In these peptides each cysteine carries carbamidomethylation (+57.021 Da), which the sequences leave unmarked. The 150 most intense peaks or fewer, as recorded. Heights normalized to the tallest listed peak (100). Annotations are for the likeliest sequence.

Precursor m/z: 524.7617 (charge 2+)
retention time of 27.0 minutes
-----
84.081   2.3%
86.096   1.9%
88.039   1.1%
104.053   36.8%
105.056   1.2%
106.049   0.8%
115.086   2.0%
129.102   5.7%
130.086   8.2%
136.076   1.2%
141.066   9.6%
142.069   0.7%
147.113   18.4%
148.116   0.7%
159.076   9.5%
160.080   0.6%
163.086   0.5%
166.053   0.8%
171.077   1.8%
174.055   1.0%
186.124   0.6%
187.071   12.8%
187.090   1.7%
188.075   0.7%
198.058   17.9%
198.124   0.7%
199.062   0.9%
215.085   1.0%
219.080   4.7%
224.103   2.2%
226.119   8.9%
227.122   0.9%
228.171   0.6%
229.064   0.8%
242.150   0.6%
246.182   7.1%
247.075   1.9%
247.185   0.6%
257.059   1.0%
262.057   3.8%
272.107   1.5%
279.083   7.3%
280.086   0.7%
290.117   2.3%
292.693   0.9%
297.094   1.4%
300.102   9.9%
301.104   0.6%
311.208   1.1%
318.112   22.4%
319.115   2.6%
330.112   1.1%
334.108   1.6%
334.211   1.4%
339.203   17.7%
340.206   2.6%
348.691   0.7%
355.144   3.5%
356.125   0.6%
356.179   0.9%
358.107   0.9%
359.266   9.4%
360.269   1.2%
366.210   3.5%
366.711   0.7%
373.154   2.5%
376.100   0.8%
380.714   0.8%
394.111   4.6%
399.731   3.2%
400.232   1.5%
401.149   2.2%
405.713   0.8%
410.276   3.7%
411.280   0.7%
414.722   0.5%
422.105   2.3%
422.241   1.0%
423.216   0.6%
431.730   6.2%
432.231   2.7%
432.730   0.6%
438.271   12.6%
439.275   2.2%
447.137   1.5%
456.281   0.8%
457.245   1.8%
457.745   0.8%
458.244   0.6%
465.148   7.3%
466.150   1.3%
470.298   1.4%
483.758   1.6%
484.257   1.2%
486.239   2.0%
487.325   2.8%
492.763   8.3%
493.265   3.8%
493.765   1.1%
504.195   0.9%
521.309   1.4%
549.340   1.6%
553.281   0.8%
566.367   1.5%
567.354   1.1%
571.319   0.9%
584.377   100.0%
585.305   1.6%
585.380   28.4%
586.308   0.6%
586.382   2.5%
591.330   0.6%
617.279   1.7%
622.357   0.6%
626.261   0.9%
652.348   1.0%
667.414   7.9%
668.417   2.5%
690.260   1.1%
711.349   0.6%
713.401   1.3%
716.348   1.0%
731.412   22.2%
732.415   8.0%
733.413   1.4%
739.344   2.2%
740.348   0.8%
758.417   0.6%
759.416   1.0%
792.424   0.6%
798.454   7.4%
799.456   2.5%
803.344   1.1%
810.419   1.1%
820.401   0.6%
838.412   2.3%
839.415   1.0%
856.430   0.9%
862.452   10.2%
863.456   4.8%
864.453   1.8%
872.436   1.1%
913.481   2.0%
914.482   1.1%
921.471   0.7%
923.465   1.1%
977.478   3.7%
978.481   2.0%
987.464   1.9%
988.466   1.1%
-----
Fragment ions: 147.113 y1, 246.182 y2, 359.266 y3, 487.325 y4, 584.377 y5, 292.693 y5^2+, 731.412 y6, 366.210 y6^2+, 862.452 y7, 431.730 y7^2+, 977.478 y8, 187.071 b2, 318.112 b3, 465.148 b4, 690.260 b6, 803.344 b7, 129.102 y1-H2O, 130.086 y1-NH3, 228.171 y2-H2O, 470.298 y4-NH3, 567.354 y5-NH3, 667.414 y6-CH4SO, 334.211 y6-CH4SO^2+, 798.454 y7-CH4SO, 399.731 y7-CH4SO^2+, 423.216 y7-NH3^2+, 913.481 y8-CH4SO, 300.102 b3-H2O, 401.149 b4-CH4SO, 447.137 b4-H2O, 626.261 b6-CH4SO, 739.344 b7-CH4SO, 838.412 b8-CH4SO, 159.076 a2, 290.117 a3, 492.763 prec-CH4SO^2+, 198.124 internal-PQ-CO, 219.080 internal-DM-CO, 226.119 internal-PQ, 242.150 internal-QL, 247.075 internal-DM, 279.083 internal-MM(ox), 339.203 internal-PQL, 373.154 internal-M(ox)PQ, 394.111 internal-DMM(ox), 438.271 internal-PQLV, 486.239 internal-M(ox)PQL, 504.195 internal-MM(ox)PQ, 84.081 immonium K-NH3, 86.096 immonium L/I, 88.039 immonium D, 104.053 immonium M, 105.056 immonium M iso1, 148.116 y1 iso1, 160.080 a2 iso1, 188.075 b2 iso1, 227.122 internal-PQ iso1, 247.185 y2 iso1, 280.086 internal-MM(ox) iso1, 301.104 b3-H2O iso1, 319.115 b3 iso1, 340.206 internal-PQL iso1, 360.269 y3 iso1, 366.711 y6^2+ iso1, 400.232 y7-CH4SO^2+ iso1, 432.231 y7^2+ iso1, 432.730 y7^2+ iso2, 439.275 internal-PQLV iso1, 466.150 b4 iso1, 493.265 prec-CH4SO^2+ iso1, 493.765 prec-CH4SO^2+ iso2, 585.380 y5 iso1, 586.382 y5 iso2, 668.417 y6-CH4SO iso1, 732.415 y6 iso1, 733.413 y6 iso2, 740.348 b7-CH4SO iso1, 799.456 y7-CH4SO iso1, 839.415 b8-CH4SO iso1, 863.456 y7 iso1, 864.453 y7 iso2, 914.482 y8-CH4SO iso1, 978.481 y8 iso1
Peptide matches:
  ADMM(ox)PQLVK (very high, 99%)
Calculated mass: 1047.5093 Da
Precursor error: -0.4 ppm
Cleavages seen: 8 of 8
Neutral mass: 1047.509 Da
Stretches of unproven order: none

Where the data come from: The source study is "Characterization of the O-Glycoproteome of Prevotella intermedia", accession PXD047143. The specimen is from Prevotella intermedia ATCC 25611 = DSM 20706. Experimental condition: strain: ATCC 25611. Protease used: trypsin. Instrument | Orbitrap Fusion Lumos.